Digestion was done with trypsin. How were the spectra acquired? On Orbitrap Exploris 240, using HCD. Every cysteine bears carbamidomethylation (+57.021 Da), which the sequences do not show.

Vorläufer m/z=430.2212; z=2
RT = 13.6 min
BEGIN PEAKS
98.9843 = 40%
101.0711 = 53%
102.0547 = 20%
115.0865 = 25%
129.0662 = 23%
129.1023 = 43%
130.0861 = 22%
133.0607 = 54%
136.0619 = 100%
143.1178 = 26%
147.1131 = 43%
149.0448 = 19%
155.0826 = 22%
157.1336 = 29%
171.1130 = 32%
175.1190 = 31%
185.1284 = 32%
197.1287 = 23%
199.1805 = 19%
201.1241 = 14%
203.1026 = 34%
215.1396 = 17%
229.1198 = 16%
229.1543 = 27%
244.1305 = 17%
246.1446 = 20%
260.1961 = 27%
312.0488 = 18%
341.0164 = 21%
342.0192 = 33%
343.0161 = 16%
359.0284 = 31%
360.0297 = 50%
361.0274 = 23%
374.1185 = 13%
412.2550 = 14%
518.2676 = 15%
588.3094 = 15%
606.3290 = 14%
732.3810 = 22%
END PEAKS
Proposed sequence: [Gln->pyro-Glu]-QAAAQM[Oxidation]LK, 0.90
Modifications: cyclisation to pyroglutamate on the N-terminus and oxidation on M6
Error: +1.1 ppm
Backbone bonds with an ion: 3 of 7
Measured neutral mass: 858.428 Da
Order taken from the database: Q1-A3, A4-M6
Fragment matches: 101.0711 [imm(Q)] | 129.1023 [y1-H2O] | 147.1131 [y1] | 260.1961 [y2] | 155.0826 [a2] | 130.0861 [y1-NH3] | 518.2676 [y4-NH3] | 606.3290 [y5]